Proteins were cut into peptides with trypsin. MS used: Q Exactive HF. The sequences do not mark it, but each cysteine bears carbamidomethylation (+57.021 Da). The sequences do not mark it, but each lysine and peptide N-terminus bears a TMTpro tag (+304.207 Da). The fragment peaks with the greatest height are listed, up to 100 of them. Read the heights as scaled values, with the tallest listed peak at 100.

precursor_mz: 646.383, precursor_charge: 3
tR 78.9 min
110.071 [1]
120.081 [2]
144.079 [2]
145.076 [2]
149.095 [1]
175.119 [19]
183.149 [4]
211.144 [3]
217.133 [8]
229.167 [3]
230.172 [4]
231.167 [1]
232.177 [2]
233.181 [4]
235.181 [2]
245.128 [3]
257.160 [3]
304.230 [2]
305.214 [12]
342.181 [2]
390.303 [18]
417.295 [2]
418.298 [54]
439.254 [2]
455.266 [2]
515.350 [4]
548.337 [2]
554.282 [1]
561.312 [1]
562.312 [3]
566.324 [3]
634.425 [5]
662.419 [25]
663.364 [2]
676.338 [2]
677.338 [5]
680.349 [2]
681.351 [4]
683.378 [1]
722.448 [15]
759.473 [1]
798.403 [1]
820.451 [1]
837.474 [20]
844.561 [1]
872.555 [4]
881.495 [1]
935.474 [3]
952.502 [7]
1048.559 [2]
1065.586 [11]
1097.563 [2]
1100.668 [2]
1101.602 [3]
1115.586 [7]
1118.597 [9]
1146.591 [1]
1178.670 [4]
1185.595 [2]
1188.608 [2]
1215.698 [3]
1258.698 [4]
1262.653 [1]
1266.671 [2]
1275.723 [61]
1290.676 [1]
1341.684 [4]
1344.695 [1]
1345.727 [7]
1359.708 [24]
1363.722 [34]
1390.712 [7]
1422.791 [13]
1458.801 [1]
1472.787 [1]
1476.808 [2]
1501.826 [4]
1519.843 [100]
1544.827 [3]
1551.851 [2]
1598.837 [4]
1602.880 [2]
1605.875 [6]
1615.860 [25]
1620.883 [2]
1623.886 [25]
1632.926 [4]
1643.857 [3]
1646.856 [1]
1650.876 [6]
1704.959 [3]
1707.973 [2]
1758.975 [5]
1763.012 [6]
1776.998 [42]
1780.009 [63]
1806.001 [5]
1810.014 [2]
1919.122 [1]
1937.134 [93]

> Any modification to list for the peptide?
No modification to report.

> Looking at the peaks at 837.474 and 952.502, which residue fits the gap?
Spacing 115.028 -> aspartate (D), residue mass 115.027.

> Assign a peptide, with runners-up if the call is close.
LPFPIIDDKDR [0.99]

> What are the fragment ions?
y10 (1519.843) | precursor (1937.134) | y8 (1275.723) | b1 (418.298) | b3 (662.419) | y4 (837.474) | y1 (175.119) | a1 (390.303) | y3 (722.448) | y9 (1422.791) | intact tag (305.214) | y6 (1065.586) | int(PF-CO) (217.133) | y5 (952.502) | b10 (1763.012) | a3 (634.425) | y8-NH3 (1258.698) | y10-H2O (1501.826) | y7 (1178.670) | b5 (872.555) | int(PI-CO) (183.149) | b2 (515.350) | int(PF) (245.128) | y5-NH3 (935.474) | b8 (1215.698) | int(PI) (211.144) | y6-NH3 (1048.559) | b7 (1100.668) | int(PFPI) (455.266) | int(PIID) (439.254) | int(DDK) (663.364) | Imm-F (120.081) | int(DK) (548.337) | int(PFP) (342.181) | y4-NH3 (820.451) | int(PIIDD) (554.282) | int(PFPIID) (683.378) | a5 (844.561) | b4 (759.473)

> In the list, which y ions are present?
y1, y3, y4, y5, y6, y7, y8, y9 and y10.

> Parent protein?
Peroxiredoxin-6 (Prdx6, O35244), residues 98 to 108.